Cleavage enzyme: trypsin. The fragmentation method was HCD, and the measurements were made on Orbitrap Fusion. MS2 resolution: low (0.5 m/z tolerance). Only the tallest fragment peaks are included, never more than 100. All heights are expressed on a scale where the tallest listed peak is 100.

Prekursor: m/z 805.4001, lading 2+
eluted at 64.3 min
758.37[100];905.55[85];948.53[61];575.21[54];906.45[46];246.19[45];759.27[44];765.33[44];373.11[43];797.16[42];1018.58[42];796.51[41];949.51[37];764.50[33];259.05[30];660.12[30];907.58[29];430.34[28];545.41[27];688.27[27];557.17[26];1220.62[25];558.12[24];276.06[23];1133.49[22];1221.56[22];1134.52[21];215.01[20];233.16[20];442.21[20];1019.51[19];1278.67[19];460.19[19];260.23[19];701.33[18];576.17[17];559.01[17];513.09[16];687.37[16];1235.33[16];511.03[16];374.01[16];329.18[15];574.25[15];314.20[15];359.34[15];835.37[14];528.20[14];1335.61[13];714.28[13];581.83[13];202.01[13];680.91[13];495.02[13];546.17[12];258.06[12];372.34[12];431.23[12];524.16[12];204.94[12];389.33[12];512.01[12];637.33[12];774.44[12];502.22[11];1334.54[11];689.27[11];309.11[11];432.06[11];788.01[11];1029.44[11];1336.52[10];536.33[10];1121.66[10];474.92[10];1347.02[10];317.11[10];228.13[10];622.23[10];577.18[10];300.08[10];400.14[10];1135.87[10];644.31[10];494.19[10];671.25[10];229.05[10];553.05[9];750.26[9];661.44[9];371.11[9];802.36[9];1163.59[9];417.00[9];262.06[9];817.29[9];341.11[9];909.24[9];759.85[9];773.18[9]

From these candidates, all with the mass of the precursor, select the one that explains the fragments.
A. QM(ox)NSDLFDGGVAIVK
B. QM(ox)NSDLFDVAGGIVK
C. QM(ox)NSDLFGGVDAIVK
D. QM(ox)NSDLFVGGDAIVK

(C)
Counting the matched b and y ions gives 10 for A, 9 for B, 14 for C and 11 for D.

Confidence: 99%
Identified fragments:
- y2, 246.19
- y3, 359.34
- y4, 430.34
- y5, 545.41
- y6, 644.31
- y7, 701.33
- y8, 758.37
- y9, 905.55
- y10, 1018.58
- y11, 1133.49
- y12, 1220.62
- y13, 1334.54
- b2, 276.06
- y2-H2O, 228.13
- b2-H2O, 258.06
- b2-NH3, 259.05
- b3-NH3, 373.11
- b4-NH3, 460.19
- b5-H2O, 574.25
- b5-NH3, 575.21
- b6-NH3, 688.27
- prec-H2O²⁺, 796.51
- b5-NH3+i, 576.17
- b6-NH3+i, 689.27
- y8+i, 759.27
- y9+i, 906.45
- y10+i, 1019.51
- y12+i, 1221.56